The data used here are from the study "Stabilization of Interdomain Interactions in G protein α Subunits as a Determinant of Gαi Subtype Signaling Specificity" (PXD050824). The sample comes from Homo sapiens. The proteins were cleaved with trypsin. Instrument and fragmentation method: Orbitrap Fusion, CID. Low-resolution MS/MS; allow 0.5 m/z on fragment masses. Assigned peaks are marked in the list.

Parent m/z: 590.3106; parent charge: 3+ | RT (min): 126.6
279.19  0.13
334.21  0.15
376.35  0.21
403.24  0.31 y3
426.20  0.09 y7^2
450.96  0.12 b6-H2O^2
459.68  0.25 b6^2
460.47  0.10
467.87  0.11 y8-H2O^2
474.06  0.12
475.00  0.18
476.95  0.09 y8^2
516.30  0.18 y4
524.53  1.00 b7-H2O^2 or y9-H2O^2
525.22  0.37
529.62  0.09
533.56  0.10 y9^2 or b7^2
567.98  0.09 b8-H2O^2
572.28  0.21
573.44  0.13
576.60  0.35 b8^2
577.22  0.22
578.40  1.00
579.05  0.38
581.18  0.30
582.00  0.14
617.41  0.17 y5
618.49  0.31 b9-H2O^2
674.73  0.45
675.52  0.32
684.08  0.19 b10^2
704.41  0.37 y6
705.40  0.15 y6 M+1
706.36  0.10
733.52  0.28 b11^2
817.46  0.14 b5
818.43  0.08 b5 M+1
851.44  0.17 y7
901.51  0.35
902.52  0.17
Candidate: (tmt)-ETEDITFSTLVER
Confidence: very high, 99%
Mods: a TMT 6/10/11-plex tag on the N-terminus
Calculated mass: 1767.9093 Da
Share of listed intensity explained: 47%
Backbone bonds with an ion: 7 of 12